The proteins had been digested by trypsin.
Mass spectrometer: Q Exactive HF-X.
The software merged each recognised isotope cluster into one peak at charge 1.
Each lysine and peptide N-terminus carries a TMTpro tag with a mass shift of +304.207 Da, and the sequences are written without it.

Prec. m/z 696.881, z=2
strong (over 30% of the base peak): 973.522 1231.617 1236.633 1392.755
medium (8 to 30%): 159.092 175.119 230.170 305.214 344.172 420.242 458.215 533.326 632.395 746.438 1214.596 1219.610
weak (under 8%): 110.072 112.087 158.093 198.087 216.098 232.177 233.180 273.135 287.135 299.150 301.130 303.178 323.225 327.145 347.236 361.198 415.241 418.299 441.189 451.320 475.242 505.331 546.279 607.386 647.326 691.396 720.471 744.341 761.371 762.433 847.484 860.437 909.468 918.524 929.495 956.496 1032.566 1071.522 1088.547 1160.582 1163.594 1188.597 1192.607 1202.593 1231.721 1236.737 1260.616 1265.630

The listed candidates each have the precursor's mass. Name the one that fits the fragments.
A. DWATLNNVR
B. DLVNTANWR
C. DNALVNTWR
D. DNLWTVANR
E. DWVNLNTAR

B, namely DLVNTANWR. Matches (b and y ions) = 3 for A, 15 for B, 5 for C, 3 for D and 3 for E.

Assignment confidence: 99%
Peak assignments: y1 at 175.119 | y2 at 361.198 | y3 at 475.242 | y4 at 546.279 | y5 at 647.326 | y6 at 761.371 | y7 at 860.437 | y8 at 973.522 | b1 at 420.242 | b2 at 533.326 | b3 at 632.395 | b4 at 746.438 | b5 at 847.484 | b6 at 918.524 | b7 at 1032.566 | y1-NH3 at 158.093 | y2-NH3 at 344.172 | y3-NH3 at 458.215 | y6-NH3 at 744.341 | y8-NH3 at 956.496 | a2 at 505.331 | precursor at 1392.755 | int. NTA at 287.135 | R-NH3 immonium at 112.087 | W immonium at 159.092 | cleaved tag at 305.214